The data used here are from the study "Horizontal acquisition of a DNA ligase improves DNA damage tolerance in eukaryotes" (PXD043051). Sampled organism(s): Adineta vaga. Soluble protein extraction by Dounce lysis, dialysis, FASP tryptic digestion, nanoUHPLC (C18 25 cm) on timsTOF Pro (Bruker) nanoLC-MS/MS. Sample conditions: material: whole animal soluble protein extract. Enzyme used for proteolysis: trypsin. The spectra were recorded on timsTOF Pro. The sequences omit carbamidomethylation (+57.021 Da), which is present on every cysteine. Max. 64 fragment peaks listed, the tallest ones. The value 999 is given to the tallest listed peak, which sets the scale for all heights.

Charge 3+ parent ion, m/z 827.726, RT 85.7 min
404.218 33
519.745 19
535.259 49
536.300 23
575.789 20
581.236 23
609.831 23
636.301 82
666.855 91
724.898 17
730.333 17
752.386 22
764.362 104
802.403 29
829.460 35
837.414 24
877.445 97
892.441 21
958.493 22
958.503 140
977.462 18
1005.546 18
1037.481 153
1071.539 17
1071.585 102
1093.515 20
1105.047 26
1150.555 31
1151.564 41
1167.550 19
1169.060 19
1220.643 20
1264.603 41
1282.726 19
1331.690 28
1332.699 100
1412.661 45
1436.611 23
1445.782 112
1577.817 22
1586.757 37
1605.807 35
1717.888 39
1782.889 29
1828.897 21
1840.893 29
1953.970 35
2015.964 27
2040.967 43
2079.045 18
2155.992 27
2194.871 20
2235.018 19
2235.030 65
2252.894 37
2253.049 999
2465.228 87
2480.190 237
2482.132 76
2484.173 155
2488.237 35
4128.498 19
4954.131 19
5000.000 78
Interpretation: VEPDSNGPLFCEMHFYLQLGK - 0.90
Chemical formula: C112H165N27O33S2; Calculated monoisotopic mass: 2480.1505 Da; Explained intensity: 31%; Neutral mass: 2480.156 Da; Residues whose order the peaks leave open: V1-E2, N6-G7, P8-M13, H14-K21
Peaks accounted for: {"y16(2+)": 977.462, "y8": 1005.546, "y14": 1782.889, "y16": 1953.970, "y17": 2040.967, "y18": 2155.992, "y19-H2O": 2235.030, "y19": 2253.049}